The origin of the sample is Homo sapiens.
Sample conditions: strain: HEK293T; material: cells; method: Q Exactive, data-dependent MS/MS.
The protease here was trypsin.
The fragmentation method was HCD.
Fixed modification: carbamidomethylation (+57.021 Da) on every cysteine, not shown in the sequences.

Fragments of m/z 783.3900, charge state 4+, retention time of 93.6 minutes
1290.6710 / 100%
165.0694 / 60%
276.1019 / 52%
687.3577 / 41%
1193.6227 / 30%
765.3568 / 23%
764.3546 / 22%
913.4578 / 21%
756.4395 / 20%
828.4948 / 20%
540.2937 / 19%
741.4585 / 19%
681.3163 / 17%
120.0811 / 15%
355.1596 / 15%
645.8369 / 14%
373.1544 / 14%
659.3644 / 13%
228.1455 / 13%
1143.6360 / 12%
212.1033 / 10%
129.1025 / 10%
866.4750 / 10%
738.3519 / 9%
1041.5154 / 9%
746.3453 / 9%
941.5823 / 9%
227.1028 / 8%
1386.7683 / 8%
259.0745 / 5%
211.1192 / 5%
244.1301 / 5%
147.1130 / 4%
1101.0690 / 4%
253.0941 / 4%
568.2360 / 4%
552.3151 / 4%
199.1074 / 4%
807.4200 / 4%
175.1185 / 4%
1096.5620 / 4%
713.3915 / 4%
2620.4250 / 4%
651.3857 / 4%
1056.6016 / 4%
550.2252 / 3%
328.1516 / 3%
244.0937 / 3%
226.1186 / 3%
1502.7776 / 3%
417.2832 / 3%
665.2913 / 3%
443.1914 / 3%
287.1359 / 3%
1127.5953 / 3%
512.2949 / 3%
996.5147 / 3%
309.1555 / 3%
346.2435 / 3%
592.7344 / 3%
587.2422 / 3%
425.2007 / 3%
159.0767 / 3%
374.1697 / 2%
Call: ARPSQFPEQSSSAQQN[Deamidated]GSVSDISPVQAAKK
Match probability: 0.70
Next best: ARPSQFPEQSSSAQ[Deamidated]QNGSVSDISPVQAAKK, probability 0.10; ARPSQFPEQSSSAQQ[Deamidated]NGSVSDISPVQAAKK, probability 0.10
Positional isomers that this scan does not fully resolve.
Measured neutral mass: 3129.531 Da
What each peak is (best match):
Imm-F 120.0811
y1-H2O 129.1025
y1 147.1130
b2-NH3 211.1192
int. GSV-H2O 226.1186
b2 228.1455
int. GSV 244.1301
int. SAQ 287.1359
y3 346.2435
int. PEQ 355.1596
int. FPE 374.1697
y4 417.2832
int. AQQN[Deamidated] 443.1914
a5 512.2949
b5 540.2937
a6 659.3644
b6 687.3577
y7 741.4585
y8 828.4948
b8 913.4578
y9 941.5823
b9 1041.5154
y10 1056.6016
y11 1143.6360
y14 1386.7683